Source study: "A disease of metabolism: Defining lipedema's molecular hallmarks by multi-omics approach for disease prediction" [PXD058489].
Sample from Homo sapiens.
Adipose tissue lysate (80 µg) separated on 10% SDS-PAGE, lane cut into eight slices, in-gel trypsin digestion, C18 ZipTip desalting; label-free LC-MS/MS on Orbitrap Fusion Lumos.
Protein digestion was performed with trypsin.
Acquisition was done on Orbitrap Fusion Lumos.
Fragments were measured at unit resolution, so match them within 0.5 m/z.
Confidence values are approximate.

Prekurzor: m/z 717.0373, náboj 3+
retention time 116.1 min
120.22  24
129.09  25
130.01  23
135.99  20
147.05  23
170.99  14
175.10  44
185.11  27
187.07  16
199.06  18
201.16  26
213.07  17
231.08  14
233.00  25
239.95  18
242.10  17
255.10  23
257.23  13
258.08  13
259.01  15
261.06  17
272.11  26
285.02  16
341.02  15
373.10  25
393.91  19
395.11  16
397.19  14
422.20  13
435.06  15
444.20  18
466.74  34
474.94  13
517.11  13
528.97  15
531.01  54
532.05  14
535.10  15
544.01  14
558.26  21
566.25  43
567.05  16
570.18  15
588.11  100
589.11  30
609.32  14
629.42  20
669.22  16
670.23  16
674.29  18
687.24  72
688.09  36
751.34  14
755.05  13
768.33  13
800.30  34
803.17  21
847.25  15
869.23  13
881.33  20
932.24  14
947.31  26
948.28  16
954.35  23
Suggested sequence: K[+43.0058]LLEM[+15.9949]EEQAAFLVGSATPR
Confidence: 40%
Competing matches: [+43.0058]-KLLEM[+15.9949]EEQAAFLVGSATPR 20%; anything else 40%
The fragments leave the site open.
Fragment matches (top candidate): 175.10 y1 +R, 272.11 y2 +P, 373.10 y3 +T, 187.07 y3(2+), 444.20 y4 +A, 531.01 y5 +S, 588.11 y6 +G, 687.24 y7 +V, 800.30 y8 +L, 947.31 y9 +F, 609.32 y12(2+) +QAA, 285.02 b2 +K[+43.0058]L, 674.29 b5 +LEM[+15.9949], 803.17 b6 +E, 932.24 b7 +E, 466.74 b7(2+), 566.25 b9(2+) +QA, 570.18 y6-18, 669.22 y7-18, 532.05 y5+i, 589.11 y6+i, 688.09 y7+i, 948.28 y9+i